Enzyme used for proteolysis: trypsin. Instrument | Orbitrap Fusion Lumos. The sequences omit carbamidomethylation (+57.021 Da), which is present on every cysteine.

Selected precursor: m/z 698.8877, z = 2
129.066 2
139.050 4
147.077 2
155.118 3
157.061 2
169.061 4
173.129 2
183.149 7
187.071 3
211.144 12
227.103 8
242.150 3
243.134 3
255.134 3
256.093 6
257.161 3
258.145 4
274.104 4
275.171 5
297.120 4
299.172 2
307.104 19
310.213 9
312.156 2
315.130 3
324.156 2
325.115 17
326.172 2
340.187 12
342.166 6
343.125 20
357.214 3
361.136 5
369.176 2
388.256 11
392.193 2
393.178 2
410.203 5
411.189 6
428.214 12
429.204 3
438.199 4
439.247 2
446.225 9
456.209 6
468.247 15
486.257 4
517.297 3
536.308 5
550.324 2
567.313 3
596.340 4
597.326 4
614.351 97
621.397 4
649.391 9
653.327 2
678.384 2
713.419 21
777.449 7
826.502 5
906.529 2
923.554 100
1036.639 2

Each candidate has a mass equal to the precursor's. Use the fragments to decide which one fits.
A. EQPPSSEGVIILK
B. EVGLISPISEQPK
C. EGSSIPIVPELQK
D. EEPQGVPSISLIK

C fits best.

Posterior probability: 0.99
Peaks accounted for:
275.171,y2
388.256,y3
517.297,y4
614.351,y5
713.419,y6
357.214,y6++
826.502,y7
923.554,y8
1036.639,y9
187.071,b2
274.104,b3
361.136,b4
257.161,y2-H2O
258.145,y2-NH3
596.340,y5-H2O
597.326,y5-NH3
906.529,y8-NH3
169.061,b2-H2O
256.093,b3-H2O
343.125,b4-H2O
456.209,b5-H2O
183.149,int IP-CO
211.144,int IP
227.103,int PE
242.150,int LQ
243.134,int EL
310.213,int PIV
326.172,int VPE
340.187,int PEL
468.247,int PELQ
536.308,int PIVPE
649.391,int PIVPEL